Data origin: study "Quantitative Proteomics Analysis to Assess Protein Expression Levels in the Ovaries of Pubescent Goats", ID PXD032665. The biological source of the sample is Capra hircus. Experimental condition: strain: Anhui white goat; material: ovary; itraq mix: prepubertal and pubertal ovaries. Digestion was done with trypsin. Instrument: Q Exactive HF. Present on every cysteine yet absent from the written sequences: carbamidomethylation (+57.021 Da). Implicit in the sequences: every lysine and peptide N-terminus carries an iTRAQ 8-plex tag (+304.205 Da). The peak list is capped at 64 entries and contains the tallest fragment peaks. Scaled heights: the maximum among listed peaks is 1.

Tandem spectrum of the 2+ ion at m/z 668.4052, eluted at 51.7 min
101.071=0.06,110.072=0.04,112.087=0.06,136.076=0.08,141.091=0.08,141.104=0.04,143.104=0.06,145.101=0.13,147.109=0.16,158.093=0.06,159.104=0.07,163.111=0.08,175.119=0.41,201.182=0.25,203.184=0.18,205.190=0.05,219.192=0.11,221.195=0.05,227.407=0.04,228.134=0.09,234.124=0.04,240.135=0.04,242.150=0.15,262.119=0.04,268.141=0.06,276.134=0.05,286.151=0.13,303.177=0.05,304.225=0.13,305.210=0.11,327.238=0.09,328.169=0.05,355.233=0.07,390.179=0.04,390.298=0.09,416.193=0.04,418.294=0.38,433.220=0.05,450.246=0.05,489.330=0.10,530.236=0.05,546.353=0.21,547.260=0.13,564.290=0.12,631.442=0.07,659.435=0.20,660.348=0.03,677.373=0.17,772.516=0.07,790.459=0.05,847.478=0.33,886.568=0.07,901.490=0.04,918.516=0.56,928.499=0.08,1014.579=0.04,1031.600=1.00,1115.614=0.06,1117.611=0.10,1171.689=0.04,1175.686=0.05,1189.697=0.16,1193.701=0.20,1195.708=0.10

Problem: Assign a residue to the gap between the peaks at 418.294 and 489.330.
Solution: The gap comes to 71.036. The residue that fits is alanine (A), residue mass 71.037.

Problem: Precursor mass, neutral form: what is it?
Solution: Using (m/z − 1.00728) × 2, the mass is 1334.796 Da.

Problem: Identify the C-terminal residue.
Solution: R (arginine).

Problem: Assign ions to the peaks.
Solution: {"y1": 175.119, "y2": 303.177, "y3": 450.246, "y4": 564.290, "y5": 677.373, "y6": 790.459, "y7": 847.478, "y8": 918.516, "b1": 418.294, "b2": 489.330, "b3": 546.353, "b4": 659.435, "b5": 772.516, "b6": 886.568, "y1-17": 158.093, "y2-17": 286.151, "y3-17": 433.220, "y4-17": 547.260, "y5-17": 660.348, "y8-17": 901.490, "a1": 390.298, "a4": 631.442, "IN internal": 228.134, "NF-28 internal": 234.124, "AGI internal": 242.150, "NF internal": 262.119, "FQ internal": 276.134, "AGII internal": 355.233, "NFQ internal": 390.179, "Q immonium": 101.071, "R-17 immonium": 112.087, "whole tag": 305.210}

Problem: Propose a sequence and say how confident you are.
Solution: LAGIINFQR (prob. 0.99)

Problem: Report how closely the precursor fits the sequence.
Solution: Taking 668.4061 as the calculated m/z, the error equals -1.4 ppm.

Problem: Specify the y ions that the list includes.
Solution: y1, y2, y3, y4, y5, y6, y7 and y8.

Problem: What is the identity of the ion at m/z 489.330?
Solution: m/z 489.330 corresponds to b2, i.e. the first 2 residues (LA), charge 1+.

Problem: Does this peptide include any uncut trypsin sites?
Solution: None were missed.